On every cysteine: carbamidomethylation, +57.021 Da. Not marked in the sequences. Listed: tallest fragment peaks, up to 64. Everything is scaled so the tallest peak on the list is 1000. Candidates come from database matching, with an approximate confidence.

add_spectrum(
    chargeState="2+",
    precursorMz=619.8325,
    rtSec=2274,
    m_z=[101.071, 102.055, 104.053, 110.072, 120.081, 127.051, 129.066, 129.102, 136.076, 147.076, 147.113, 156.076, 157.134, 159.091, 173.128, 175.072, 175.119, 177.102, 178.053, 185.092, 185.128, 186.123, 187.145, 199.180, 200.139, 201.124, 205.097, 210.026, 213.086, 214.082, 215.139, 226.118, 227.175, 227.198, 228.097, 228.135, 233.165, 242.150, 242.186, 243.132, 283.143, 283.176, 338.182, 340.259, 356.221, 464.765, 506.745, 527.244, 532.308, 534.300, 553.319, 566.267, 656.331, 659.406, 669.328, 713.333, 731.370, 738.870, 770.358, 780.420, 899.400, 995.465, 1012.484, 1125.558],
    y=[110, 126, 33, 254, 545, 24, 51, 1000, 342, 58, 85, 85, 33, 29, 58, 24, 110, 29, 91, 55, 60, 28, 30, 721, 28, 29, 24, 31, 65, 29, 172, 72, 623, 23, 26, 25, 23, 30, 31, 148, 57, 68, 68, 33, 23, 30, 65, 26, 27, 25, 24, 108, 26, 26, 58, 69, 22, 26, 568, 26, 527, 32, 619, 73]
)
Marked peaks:
y1 +R	175.119
y2 +Y	338.182
y4 +NN	566.267
y5 +F	713.333
y6 +G	770.358
y7 +E	899.400
y8 +L	1012.484
y8(2+)	506.745
y9 +L	1125.558
b2 +LL	227.175
b3 +L	340.259
y8-NH3	995.465
a2	199.180
internal-GF-CO	177.102
internal-GF	205.097
internal-LE-CO	215.139
internal-LE	243.132
immonium E	102.055
immonium F	120.081
immonium Y	136.076
Possible identities:
* LLLEGFNNYR - very high
Modified residues: none; Chemical formula: C57H87N15O16; Calculated mass: 1237.6455 Da; Mass error: +4.0 ppm; Share of listed intensity explained: 63%; Protein: Myosin-10 (MYH10, P35580); Protein's organism: Homo sapiens

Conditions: Organism of origin: Homo sapiens. MS/MS fragmentation: HCD.